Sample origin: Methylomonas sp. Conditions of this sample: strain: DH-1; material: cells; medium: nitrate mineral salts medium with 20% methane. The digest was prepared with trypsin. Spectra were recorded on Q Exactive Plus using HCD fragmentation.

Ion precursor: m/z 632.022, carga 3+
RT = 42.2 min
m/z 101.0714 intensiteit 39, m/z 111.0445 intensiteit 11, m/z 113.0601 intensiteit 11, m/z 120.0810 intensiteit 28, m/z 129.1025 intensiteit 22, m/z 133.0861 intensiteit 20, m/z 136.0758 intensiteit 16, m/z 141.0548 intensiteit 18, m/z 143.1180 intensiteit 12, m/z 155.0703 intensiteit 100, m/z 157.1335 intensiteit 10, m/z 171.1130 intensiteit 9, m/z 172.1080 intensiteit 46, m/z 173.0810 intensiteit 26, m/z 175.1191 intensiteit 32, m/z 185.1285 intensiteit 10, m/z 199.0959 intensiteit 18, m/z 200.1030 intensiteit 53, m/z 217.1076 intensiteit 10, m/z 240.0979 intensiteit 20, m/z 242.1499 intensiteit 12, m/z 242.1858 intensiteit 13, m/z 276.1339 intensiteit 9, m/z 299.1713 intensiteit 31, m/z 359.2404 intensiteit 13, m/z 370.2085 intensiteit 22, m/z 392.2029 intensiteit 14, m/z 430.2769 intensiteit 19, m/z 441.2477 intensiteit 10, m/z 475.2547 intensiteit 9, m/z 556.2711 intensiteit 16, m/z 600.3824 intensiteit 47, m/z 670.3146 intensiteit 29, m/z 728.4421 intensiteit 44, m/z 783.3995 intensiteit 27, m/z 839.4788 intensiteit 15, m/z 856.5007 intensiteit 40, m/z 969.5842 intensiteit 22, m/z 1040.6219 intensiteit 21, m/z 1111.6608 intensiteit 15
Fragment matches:
a1: 101.0714
int AV-CO: 143.1180
int LA-CO: 157.1335
int AV: 171.1130
a2: 172.1080
y1: 175.1191
int LA: 185.1285
b2: 200.1030
int LQ: 242.1499
b3: 299.1713
y3: 359.2404
b4: 370.2085
y4: 430.2769
b5: 441.2477
b6: 556.2711
y6: 600.3824
b7: 670.3146
y7: 728.4421
b8: 783.3995
y8-NH3: 839.4788
y8: 856.5007
y9: 969.5842
y10: 1040.6219
y11: 1111.6608
Candidate peptides: {"(cam)-AAVAADNLAALQQGLAAIR": "70%", "another sequence or form": "30%"}
Observed mass: 1893.044 Da